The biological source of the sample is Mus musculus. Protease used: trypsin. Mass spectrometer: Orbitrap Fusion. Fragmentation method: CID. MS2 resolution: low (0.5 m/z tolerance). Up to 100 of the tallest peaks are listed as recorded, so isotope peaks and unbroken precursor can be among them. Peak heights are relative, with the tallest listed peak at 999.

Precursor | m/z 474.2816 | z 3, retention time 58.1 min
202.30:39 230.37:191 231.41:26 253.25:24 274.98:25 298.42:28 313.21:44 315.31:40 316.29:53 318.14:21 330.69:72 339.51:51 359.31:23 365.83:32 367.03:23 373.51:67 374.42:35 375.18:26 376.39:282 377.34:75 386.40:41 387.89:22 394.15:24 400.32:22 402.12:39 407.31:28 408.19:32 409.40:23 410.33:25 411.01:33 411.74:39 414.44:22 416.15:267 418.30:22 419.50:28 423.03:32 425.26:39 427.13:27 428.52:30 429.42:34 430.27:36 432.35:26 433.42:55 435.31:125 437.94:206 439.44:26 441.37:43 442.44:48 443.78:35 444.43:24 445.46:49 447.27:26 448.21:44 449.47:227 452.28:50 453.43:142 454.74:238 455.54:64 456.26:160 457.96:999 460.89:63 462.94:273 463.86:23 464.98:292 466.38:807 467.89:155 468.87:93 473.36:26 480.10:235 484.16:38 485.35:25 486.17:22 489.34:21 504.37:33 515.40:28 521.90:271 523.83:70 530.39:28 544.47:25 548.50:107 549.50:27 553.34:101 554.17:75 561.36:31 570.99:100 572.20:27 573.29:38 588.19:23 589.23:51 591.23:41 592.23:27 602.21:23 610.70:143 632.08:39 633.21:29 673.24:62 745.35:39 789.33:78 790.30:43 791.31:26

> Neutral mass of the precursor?
With 1.00728 as the proton mass, (m/z − 1.00728) × 3 = 1419.823 Da.

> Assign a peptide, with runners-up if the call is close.
SNNFQK[TMT6plex]PK[TMT6plex]
ID confidence: fairly high

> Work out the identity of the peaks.
y1 (376.39), y4^2+ (480.10), y5^2+ (553.34), y6^2+ (610.70), b5 (591.23), y2-17 (456.26), y1 13C (377.34)

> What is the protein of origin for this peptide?
Myosin-3 (Myh3, P13541), residues 561 to 568 (not unique: other genes encoding it, 4).

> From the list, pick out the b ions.
b5.

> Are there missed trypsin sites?
None were missed.